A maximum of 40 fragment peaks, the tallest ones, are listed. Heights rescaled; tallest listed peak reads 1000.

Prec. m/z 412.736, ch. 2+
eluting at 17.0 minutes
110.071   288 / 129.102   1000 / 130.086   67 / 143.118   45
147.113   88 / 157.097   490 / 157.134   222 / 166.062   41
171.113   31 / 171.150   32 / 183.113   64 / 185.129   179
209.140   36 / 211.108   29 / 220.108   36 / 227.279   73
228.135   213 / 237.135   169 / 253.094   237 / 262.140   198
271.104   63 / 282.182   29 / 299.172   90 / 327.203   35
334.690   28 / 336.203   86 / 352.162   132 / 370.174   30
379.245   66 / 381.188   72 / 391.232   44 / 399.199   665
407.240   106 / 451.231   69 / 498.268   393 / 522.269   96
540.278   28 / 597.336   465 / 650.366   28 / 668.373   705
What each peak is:
mz,ion
147.113,y1
262.140,y2
399.199,y3
498.268,y4
597.336,y5
299.172,y5 2+
668.373,y6
334.690,y6 2+
157.097,b1
228.135,b2
327.203,b3
130.086,y1-NH3
381.188,y3-H2O
650.366,y6-H2O
129.102,a1
143.118,int. AV-CO
171.113,int. AV
209.140,int. VH-CO
237.135,int. VH
253.094,int. HD
336.203,int. VVH
352.162,int. VHD
407.240,int. AVVH
451.231,int. VVHD
110.071,immonium H
Best candidate: (+43.01)-LAVVHDK
P(correct): 80%

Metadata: Protease used: trypsin. Fragmentation method: HCD.